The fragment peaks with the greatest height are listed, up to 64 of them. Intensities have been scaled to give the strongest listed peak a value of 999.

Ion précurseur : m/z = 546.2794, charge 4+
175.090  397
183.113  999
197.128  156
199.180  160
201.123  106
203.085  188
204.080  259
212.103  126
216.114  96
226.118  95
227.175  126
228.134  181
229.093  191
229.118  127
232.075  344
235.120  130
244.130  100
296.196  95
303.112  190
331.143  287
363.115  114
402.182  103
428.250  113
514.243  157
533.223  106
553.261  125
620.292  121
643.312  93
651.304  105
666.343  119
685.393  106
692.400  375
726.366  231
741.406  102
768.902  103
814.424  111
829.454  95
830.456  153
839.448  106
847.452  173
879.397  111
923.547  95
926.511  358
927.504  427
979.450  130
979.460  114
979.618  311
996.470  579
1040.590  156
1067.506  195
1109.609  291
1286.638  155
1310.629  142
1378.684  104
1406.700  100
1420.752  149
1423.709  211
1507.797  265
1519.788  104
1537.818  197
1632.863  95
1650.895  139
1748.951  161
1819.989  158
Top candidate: MAC(+57.02)AVLLLDKAPTFHHMQV (99%)
Modified residues: carbamidomethylation on C3
Chemical formula: C97H156N26O25S3
Theoretical neutral mass: 2181.0897 Da
Precursor error: -0.6 ppm
Explained intensity: 34%
Bond coverage: 11 of 18
Source protein: Vitellogenin (NEMVEDRAFT_v1g205229, A7S177)
Location: 632-650
Cleavage: one end was not made by the enzyme
Stretches of unproven order: M1-A2, D9-K10, P12-F14, H16-V19
Fragment matches: a2+ 175.090 | b2+ 203.085 | y2-H2O+ 228.134 | y2-NH3+ 229.118 | int(AC(+57.02)A) 303.112 | int(C(+57.02)AV) 331.143 | b3+ 363.115 | int(AC(+57.02)AV) 402.182 | int(LDKA) 428.250 | y4+ 514.243 | b5+ 533.223 | int(PTFHH) 620.292 | y5+ 651.304 | y13++ 768.902 | y8-NH3+ 979.450 | y8+ 996.470 | y9+ 1067.506 | y11+ 1310.629 | y12+ 1423.709 | y14-NH3+ 1632.863 | y15+ 1748.951 | y16+ 1819.989

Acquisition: Organism of origin: Nematostella vectensis. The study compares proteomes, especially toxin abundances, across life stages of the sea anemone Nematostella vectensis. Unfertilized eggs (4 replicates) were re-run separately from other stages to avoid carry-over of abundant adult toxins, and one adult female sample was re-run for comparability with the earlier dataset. Digest: trypsin. The instrument in this experiment was Q Exactive. Charge deconvolution was applied to those fragments whose charge was readable.